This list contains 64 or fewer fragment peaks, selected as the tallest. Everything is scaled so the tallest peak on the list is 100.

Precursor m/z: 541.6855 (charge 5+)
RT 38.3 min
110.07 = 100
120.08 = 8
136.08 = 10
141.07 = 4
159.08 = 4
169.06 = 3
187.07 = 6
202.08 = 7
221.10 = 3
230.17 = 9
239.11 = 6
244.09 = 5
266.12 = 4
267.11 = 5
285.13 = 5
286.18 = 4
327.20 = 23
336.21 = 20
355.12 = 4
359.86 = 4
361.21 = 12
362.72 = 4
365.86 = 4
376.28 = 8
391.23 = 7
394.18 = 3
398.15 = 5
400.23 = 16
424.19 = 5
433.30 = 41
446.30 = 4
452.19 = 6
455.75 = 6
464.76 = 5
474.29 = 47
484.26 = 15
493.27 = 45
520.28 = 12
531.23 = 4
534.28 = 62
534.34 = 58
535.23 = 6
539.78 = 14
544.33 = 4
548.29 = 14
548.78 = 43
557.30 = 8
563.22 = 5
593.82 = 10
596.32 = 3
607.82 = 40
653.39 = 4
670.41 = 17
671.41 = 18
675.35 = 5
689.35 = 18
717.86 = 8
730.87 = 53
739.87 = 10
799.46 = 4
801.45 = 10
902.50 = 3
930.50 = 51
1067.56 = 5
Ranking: {"[TMT6plex]-MLPVMEHFYTLQGEGAHTGK[TMT6plex]": "99%"}
PTMs: a TMT 6/10/11-plex tag on the N-terminus and a TMT 6/10/11-plex tag on K20 | Elemental formula: C116[13C]8H192N28[15N]2O33S2
Peak labels:
- imm. H, 110.07
- imm. F, 120.08
- imm. Y, 136.08
- int TG-H2O, 141.07
- int TG, 159.08
- int GE-H2O, 169.06
- int GE, 187.07
- int HT-H2O, 221.10
- cleaved tag, 230.17
- int HT, 239.11
- int GEG, 244.09
- int GAH, 266.12
- int EH, 267.11
- int HF, 285.13
- y4-H2O²⁺, 327.20
- y4²⁺, 336.21
- b1, 361.21
- y5-H2O²⁺, 362.72
- y1, 376.28
- y6-H2O²⁺, 391.23
- int MEH, 398.15
- y6²⁺, 400.23
- y2, 433.30
- a2, 446.30
- y7-H2O²⁺, 455.75
- y7²⁺, 464.76
- b2, 474.29
- y8-H2O²⁺, 484.26
- y8²⁺, 493.27
- b7²⁺, 534.28
- y3, 534.34
- y9-H2O²⁺, 548.29
- y9-NH3²⁺, 548.78
- y9²⁺, 557.30
- b8²⁺, 607.82
- y4-H2O, 653.39
- b4, 670.41
- y4, 671.41
- b9²⁺, 689.35
- b10-H2O²⁺, 730.87
- b10²⁺, 739.87
- y6, 799.46
- b5, 801.45
- a6, 902.50
- b6, 930.50
- b7, 1067.56

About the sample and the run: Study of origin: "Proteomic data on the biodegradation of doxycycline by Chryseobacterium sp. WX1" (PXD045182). Sample organism: Chryseobacterium sp. P567. Sample conditions: strain: WX1; material: cells; time: 24 h; medium: doxycycline degradation medium. Proteins were subjected to digestion with trypsin. Run on Orbitrap Exploris 480, fragmented with HCD.